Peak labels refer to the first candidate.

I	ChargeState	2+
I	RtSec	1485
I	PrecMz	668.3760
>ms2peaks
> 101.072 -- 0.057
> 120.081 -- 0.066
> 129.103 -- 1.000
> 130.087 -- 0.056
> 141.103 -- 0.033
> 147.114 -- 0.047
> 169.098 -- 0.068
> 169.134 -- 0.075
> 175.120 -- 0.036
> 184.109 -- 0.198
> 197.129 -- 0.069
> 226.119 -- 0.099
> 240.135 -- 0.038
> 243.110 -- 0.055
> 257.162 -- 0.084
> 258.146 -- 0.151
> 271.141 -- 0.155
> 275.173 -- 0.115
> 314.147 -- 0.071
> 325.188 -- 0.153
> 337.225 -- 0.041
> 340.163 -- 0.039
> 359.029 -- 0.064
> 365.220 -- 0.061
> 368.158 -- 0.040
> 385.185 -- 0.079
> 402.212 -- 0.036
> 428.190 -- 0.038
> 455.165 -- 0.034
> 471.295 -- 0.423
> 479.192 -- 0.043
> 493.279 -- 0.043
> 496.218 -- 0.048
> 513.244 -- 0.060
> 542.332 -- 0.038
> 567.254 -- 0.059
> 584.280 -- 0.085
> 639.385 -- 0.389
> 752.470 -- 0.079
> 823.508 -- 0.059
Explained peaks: 101.072 -> imm(Q); 129.103 -> a1; 130.087 -> y1-NH3; 141.103 -> int PA-CO; 147.114 -> y1; 169.098 -> int PA; 169.134 -> int PV-CO; 197.129 -> int PV; 243.110 -> int NQ; 257.162 -> y2-H2O; 258.146 -> y2-NH3; 271.141 -> b2; 275.173 -> y2; 314.147 -> int NQA; 325.188 -> int PVQ; 365.220 -> int PAPV; 368.158 -> b3-NH3; 385.185 -> b3; 428.190 -> int NNQA; 471.295 -> y4; 493.279 -> int PAPVQ; 496.218 -> b4-NH3; 513.244 -> b4; 542.332 -> y5; 567.254 -> b5-NH3; 584.280 -> b5; 639.385 -> y6; 752.470 -> y7; 823.508 -> y8
Peptide call: [Carbamidomethyl]-VNNQALPAPVQK
Confidence: 70%
Could also be: none of these (30%)

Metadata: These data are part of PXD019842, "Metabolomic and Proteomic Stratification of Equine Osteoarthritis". Species sampled: Equus caballus. Experimental condition: material: synovial fluid; extract: native (no depletion). Protease: trypsin. Mass spectrometer: Q Exactive.